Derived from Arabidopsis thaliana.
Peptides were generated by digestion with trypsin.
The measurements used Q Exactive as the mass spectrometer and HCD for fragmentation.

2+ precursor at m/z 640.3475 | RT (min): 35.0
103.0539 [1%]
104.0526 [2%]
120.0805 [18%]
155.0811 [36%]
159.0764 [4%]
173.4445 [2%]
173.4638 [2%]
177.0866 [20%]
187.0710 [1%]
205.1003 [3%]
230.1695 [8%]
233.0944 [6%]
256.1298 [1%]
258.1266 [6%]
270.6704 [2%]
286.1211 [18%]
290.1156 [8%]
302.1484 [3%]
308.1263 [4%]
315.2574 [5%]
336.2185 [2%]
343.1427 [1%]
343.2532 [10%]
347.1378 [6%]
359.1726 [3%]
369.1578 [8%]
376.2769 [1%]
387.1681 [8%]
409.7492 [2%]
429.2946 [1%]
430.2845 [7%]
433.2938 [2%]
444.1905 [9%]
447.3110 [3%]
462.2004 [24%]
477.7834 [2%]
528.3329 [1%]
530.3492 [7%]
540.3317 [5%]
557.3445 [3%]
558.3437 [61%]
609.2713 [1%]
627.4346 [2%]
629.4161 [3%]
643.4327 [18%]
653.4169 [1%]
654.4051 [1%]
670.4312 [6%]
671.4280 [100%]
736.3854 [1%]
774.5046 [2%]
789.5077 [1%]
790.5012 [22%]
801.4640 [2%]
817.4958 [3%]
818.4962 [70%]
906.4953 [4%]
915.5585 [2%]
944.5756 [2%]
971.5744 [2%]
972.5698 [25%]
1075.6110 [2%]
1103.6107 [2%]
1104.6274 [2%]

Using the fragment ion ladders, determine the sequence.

In neutral form, the 2+ precursor at m/z 640.3475 has a mass of 1278.680 Da.

The y-ion series, read from the C-terminus, with a start of 19.018 (water plus a proton):
y2 177.0866: +158.0688 = possibly A + S, or G + T
y3 308.1263: +131.0397 = M
y5 462.2004: +154.0741 = possibly G + P
y6 609.2713: +147.0709 = F
Subtracting the last y ion from MH+: 670.42 = residues left unassigned

b series, reading in from the N-terminus, initial value a proton (1.007):
b1 343.2532: +342.2459 = L/I with the terminal +229.16
b2 430.2845: +87.0313 = S
b3 558.3437: +128.0592 = Q
b4 671.4280: +113.0843 = L/I
b5 818.4962: +147.0682 = F
b7 972.5698: +154.0736 = possibly G + P
b8 1103.6107: +131.0409 = M
What remains between the final b ion and the whole peptide (MH+, less water)? 158.07 = possibly A + S, or G + T

That gives (+229.16)-LSQLF<154.0736>M<158.0688>; these steps do not settle the rest. Leu and Ile weigh the same, so both are written L.

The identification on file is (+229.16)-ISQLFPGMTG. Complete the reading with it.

154.0736 = PG (calculated 154.074)
158.0688 = TG (calculated 158.069)
The whole peptide comes to 1278.684 Da, against 1278.680 measured.

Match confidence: 0.99
Annotation: 177.0866 y2, 308.1263 y3, 462.2004 y5, 609.2713 y6, 343.2532 b1, 430.2845 b2, 558.3437 b3, 671.4280 b4, 818.4962 b5, 972.5698 b7, 1103.6107 b8, 159.0764 y2-H2O, 290.1156 y3-H2O, 347.1378 y4-H2O, 444.1905 y5-H2O, 540.3317 b3-H2O, 653.4169 b4-H2O, 654.4051 b4-NH3, 801.4640 b5-NH3, 315.2574 a1, 530.3492 a3, 643.4327 a4, 790.5012 a5, 944.5756 a7, 1075.6110 a8, 155.0811 PG internal, 205.1003 MT-CO internal, 233.0944 MT internal, 286.1211 PGM internal, 302.1484 FPG internal, 387.1681 PGMT internal, 104.0526 imm(M), 120.0805 imm(F), 230.1695 tag ion